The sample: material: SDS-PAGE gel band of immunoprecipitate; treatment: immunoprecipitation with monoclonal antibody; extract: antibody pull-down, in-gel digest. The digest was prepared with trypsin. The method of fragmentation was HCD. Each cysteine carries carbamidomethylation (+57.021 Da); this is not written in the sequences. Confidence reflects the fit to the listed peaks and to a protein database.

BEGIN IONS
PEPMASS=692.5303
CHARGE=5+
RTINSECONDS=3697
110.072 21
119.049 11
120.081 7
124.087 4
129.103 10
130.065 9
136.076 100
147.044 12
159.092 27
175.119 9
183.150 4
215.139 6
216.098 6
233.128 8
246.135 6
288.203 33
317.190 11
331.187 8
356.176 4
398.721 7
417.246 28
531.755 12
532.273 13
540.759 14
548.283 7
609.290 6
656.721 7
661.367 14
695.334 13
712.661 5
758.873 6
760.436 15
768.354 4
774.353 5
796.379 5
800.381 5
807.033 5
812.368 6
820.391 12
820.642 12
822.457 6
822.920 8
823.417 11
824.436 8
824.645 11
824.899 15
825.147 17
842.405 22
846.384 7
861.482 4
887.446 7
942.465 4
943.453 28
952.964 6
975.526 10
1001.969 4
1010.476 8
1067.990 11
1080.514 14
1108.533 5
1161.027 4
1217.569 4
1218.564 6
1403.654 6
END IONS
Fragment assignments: 175.119 [y1] | 288.203 [y2] | 417.246 [y3] | 532.273 [y4] | 695.334 [y5] | 842.405 [y6] | 943.453 [y7] | 1080.514 [y8] | 540.759 [y8(2+)] | 1217.569 [y9] | 609.290 [y9(2+)] | 1403.654 [y10] | 758.873 [y11(2+)] | 822.920 [y12(2+)] | 887.446 [y13(2+)] | 952.964 [y14(2+)] | 1010.476 [y15(2+)] | 1067.990 [y16(2+)] | 1161.027 [y17(2+)] | 774.353 [y17(3+)] | 812.368 [y18(3+)] | 531.755 [y8-H2O(2+)] | 1001.969 [y15-NH3(2+)] | 233.128 [a2] | 215.139 [internal IT] | 216.098 [internal TN] | 110.072 [immonium H] | 120.081 [immonium F] | 136.076 [immonium Y] | 159.092 [immonium W] | 823.417 [y12(2+) M+1]
Putative peptide: YPIEHGIITNWDDMEKIWHHTFYN[+0.9840]ELR
Certainty: 99%
Modifications: deamidation on N24; Chemical formula: C160H224N40O45S; Calculated monoisotopic mass: 3457.6190 Da; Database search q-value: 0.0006; Measured neutral mass: 3457.615 Da; Residues the ladder does not order: Y1-T9